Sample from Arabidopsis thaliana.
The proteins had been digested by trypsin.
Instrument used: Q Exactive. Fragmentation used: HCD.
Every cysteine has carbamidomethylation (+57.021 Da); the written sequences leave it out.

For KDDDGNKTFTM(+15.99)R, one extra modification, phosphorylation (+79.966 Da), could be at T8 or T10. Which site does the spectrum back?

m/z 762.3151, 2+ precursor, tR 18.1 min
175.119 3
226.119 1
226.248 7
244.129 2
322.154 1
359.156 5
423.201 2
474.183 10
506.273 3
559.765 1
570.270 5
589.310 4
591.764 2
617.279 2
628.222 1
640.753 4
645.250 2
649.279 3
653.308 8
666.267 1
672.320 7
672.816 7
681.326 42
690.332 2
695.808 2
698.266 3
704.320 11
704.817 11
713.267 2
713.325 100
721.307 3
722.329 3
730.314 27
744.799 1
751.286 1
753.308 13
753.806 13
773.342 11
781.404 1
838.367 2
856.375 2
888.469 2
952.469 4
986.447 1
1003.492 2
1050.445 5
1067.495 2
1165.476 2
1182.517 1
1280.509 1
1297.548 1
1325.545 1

Ion evidence (y3 at 423.201 and y4 at 570.270) fits T8, not T10. The modification lies on T8, hence KDDDGNKT(+79.97)FTM(+15.99)R.

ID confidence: near certain
Interpreted peaks:
175.119,y1
322.154,y2
423.201,y3
570.270,y4
751.286,y5
1050.445,y8
1165.476,y9
1280.509,y10
640.753,y10²⁺
698.266,y11²⁺
244.129,b2
359.156,b3
474.183,b4
645.250,b6
773.342,b7
506.273,y4-CH4SO
653.308,y5-H3PO4
781.404,y6-H3PO4
952.469,y8-H3PO4
986.447,y8-CH4SO
1067.495,y9-H3PO4
1182.517,y10-H3PO4
591.764,y10-H3PO4²⁺
1297.548,y11-H3PO4
649.279,y11-H3PO4²⁺
666.267,y11-CH4SO²⁺
226.119,b2-H2O
628.222,b6-NH3
856.375,b8-H3PO4
713.325,precursor-H3PO4²⁺
730.314,precursor-CH4SO²⁺
753.308,precursor-H2O²⁺
753.806,precursor-NH3²⁺